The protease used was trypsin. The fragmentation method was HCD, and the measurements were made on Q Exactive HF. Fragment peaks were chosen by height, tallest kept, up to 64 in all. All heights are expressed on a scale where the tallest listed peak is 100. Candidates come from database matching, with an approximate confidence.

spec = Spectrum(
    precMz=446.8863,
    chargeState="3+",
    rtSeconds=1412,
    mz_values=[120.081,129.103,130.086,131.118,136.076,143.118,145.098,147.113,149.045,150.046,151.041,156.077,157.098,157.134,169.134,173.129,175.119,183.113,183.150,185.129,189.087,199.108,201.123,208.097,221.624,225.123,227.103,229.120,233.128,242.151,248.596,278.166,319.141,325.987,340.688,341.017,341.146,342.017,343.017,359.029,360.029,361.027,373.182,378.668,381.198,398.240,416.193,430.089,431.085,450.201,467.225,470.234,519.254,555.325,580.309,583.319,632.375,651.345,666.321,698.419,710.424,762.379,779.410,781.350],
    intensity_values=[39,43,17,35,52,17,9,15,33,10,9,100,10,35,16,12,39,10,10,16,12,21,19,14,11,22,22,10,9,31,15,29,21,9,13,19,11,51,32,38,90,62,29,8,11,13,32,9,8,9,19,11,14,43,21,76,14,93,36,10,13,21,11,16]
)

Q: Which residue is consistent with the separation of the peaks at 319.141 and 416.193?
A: The gap comes to 97.052. The residue that fits is proline (P), residue mass 97.053.

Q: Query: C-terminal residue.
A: That is histidine (H).

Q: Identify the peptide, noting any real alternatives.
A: TDRPLPENPYH - 99%

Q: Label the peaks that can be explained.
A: 136.076 [imm Y]; 156.077 [y1]; 189.087 [a2]; 319.141 [y2]; 340.688 [b6²⁺]; 341.146 [int(PEN)]; 373.182 [b3]; 378.668 [y6²⁺]; 416.193 [y3]; 470.234 [b4]; 555.325 [a5]; 583.319 [b5]

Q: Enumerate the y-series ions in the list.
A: y1, y2, y3 and y6.

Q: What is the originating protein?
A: NADH dehydrogenase [ubiquinone] 1 alpha subcomplex subunit 8 (Ndufa8, Q9DCJ5), residues 133 to 143.